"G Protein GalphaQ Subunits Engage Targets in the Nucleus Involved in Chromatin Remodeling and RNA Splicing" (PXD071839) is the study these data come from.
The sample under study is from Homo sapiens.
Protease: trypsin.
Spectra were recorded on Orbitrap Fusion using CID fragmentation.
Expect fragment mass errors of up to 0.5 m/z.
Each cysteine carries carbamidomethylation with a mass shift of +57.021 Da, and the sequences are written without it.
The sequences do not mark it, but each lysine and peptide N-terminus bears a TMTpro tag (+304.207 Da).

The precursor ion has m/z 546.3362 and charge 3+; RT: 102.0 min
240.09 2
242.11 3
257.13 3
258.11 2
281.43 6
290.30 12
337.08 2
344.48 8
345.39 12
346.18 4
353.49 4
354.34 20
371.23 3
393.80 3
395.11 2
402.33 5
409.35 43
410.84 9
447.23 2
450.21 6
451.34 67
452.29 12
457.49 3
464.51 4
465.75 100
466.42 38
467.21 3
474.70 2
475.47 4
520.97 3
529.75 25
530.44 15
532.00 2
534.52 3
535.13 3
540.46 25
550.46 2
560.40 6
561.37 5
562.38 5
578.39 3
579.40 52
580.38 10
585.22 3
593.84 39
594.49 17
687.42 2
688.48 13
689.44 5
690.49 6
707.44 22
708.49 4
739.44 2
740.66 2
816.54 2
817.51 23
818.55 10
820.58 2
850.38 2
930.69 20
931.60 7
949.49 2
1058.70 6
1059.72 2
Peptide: AAIQELQQK (secure)
Mass error: +3.8 ppm; Matched intensity: 73%; Cleavages seen: 6 of 8; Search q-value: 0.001; From protein: Centrosomal protein of 131 kDa (CEP131, Q9UPN4); Precursor neutral mass: 1635.987 Da
Peak annotations:
465.75 b6^2
451.34 y1
579.40 y2
409.35 b5^2
593.84 b8^2
540.46 p-18^3
529.75 b7^2
817.51 b5
707.44 y3
354.34 y3^2
930.69 b6
688.48 b4
452.29 y1 13C
290.30 y2^2
580.38 y2 13C
818.55 b5 13C
410.84 y4^2
560.40 b3
690.49 y3-17
1058.70 b7
475.47 y5^2
708.49 y3 13C
520.97 b7-18^2
1059.72 b7 13C
820.58 y4